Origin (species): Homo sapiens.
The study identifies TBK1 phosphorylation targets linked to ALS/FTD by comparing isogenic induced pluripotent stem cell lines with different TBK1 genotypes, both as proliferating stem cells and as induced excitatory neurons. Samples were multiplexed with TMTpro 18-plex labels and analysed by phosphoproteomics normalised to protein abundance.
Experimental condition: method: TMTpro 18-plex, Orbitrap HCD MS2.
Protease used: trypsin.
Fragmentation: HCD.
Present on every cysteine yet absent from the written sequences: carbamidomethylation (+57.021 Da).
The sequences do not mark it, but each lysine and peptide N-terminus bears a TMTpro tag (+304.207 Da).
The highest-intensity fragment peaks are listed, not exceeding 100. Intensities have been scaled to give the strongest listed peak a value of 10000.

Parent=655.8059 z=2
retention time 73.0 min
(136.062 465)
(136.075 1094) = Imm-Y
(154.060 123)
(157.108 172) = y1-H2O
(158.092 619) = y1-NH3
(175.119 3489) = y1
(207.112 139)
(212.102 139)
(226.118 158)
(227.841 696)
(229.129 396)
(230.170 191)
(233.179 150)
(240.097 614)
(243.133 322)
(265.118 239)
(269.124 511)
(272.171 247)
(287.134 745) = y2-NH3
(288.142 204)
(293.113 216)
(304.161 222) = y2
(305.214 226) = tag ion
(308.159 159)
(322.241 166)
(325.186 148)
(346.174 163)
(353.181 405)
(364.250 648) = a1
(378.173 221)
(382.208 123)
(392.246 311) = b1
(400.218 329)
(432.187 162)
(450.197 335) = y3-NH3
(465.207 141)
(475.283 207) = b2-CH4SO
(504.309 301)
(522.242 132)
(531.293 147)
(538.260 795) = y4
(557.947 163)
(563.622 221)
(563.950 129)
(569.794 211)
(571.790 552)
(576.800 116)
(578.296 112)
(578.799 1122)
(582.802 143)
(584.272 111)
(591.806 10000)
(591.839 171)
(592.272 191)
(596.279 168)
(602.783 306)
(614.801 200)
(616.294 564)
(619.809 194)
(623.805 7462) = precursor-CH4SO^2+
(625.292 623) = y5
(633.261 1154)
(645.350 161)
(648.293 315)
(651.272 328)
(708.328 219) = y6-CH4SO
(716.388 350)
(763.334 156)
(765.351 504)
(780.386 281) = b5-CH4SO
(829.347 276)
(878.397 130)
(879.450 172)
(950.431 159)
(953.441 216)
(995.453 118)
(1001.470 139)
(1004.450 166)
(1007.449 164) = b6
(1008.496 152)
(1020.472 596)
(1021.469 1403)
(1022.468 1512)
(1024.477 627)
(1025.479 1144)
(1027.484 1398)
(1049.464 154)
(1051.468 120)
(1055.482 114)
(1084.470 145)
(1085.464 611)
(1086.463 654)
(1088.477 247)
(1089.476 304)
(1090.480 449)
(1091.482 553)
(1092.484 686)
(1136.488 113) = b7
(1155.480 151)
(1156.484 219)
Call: SM[Oxidation]M[Oxidation]SAYER, probability 0.98
Mass error: +0.4 ppm
Intensity explained: 32%
Bonds covered: 5 of 7
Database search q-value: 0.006
From protein: Protein SON (SON, P18583)
Observed mass: 1309.597 Da